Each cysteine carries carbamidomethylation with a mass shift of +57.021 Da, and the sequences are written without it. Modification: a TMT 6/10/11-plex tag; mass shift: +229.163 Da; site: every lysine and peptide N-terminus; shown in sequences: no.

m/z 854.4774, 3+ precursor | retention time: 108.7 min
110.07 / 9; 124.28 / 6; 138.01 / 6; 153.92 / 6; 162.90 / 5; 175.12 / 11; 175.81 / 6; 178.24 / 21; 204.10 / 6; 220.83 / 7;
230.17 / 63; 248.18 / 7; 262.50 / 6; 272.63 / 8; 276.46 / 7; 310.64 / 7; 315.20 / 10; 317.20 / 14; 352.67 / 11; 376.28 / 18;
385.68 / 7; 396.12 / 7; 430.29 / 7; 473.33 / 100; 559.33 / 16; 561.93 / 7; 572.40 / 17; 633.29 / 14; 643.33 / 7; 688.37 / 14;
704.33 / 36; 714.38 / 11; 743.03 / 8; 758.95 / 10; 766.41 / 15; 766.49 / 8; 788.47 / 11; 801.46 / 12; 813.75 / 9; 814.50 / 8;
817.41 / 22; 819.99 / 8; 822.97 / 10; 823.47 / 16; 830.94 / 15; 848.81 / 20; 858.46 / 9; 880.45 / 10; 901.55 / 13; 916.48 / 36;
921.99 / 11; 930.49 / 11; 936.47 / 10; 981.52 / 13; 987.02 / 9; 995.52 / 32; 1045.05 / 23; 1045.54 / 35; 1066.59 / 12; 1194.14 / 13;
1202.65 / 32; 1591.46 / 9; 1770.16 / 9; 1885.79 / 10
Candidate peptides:
1. SLEEIDEKEELSEVPK [almost certain]
Mods: only the fixed ones
Formula: C104[13C]12H192N21[15N]3O39
Calculated monoisotopic mass: 2560.4092 Da
Bonds covered: 13 of 15
Source protein: Cordon-bleu ubiquitin-like domain-containing protein (COBLL1, A0ABI7ZK83)
Location: 545-560
Precursor neutral mass: 2560.410 Da
Residues the ladder does not order: K8-E9, S12-E13
Assigned peaks: whole tag at 230.17; b1 at 317.20; y1 at 376.28; b2 at 430.29; y2 at 473.33; b3 at 559.33; y3 at 572.40; b4 at 688.37; y9 2+ at 758.95; b9 2+ at 766.41; y5 at 788.47; b5 at 801.46; y10 2+ at 823.47; b10 2+ at 830.94; parent-NH3 3+ at 848.81; y6 at 901.55; b6 at 916.48; b12-H2O 2+ at 921.99; b13 2+ at 995.52; b14 2+ at 1045.05

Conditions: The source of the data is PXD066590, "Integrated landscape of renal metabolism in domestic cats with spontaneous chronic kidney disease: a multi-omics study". Species sampled: Felis catus. Sample conditions: material: kidney medulla. Digest: trypsin. Mass spectrometer used: Orbitrap Fusion Lumos.